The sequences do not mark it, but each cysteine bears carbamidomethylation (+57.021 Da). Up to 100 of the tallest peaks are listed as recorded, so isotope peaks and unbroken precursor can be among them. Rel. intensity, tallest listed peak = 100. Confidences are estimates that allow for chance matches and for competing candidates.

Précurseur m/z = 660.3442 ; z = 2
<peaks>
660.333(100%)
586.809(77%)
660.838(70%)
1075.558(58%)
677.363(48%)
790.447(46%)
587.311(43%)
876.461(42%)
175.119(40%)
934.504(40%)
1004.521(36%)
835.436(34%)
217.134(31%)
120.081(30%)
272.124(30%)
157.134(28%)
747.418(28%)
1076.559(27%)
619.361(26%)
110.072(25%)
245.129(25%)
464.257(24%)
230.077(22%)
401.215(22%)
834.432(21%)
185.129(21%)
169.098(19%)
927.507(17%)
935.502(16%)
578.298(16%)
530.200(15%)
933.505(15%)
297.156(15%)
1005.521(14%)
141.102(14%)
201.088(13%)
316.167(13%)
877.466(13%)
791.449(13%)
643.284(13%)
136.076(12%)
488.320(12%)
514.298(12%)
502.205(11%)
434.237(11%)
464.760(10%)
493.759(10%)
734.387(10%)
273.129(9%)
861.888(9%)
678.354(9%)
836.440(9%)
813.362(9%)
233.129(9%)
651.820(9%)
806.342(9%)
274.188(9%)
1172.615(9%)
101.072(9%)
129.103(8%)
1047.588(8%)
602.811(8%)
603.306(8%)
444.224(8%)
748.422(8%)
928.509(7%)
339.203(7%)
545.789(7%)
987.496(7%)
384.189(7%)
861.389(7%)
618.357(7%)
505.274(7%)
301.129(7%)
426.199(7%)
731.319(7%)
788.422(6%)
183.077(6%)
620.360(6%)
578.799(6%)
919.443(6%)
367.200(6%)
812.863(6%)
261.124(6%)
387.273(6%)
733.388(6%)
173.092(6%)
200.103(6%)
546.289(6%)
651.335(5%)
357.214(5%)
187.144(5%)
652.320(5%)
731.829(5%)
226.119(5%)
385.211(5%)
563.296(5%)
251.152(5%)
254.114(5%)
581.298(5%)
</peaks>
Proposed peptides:
1. FPAQEQMTIVR, probability 99%
Mods: none | Chemical formula: C58H94N16O17S | Mass error: +2.6 ppm | Intensity explained: 39% | Backbone bonds with an ion: 10 of 10 | Neutral mass: 1318.674 Da | Order not fixed by the main ion series: none
Peak identities: 101.072 [immonium Q], 120.081 [immonium F], 175.119 [y1], 217.134 [a2], 245.129 [b2], 274.188 [y2], 297.156 [internal PAQ], 316.167 [b3], 387.273 [y3], 426.199 [internal PAQE], 444.224 [b4], 488.320 [y4], 493.759 [y8-H2O²⁺], 578.298 [y10-NH3²⁺], 578.799 [y10-NH3²⁺ iso1], 586.809 [y10²⁺], 587.311 [y10²⁺ iso1], 619.361 [y5], 620.360 [y5 iso1], 651.335 [parent-H2O²⁺], 747.418 [y6], 748.422 [y6 iso1], 876.461 [y7], 877.466 [y7 iso1], 987.496 [y8-NH3], 1004.521 [y8], 1005.521 [y8 iso1], 1075.558 [y9], 1076.559 [y9 iso1], 1172.615 [y10]
Apparently also in the isolation window: EAAIVTDIAGTTR (2+), giving 201.088 [b2], 272.124 [b3], 385.211 [b4], 434.237 [y4], 505.274 [y5], 618.357 [y6], 733.388 [y7], 834.432 [y8], 933.505 [y9]

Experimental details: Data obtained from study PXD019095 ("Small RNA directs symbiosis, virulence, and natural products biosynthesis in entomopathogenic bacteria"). Sampled organism(s): Photorhabdus laumondii. Digest: trypsin. Instrument = Q Exactive.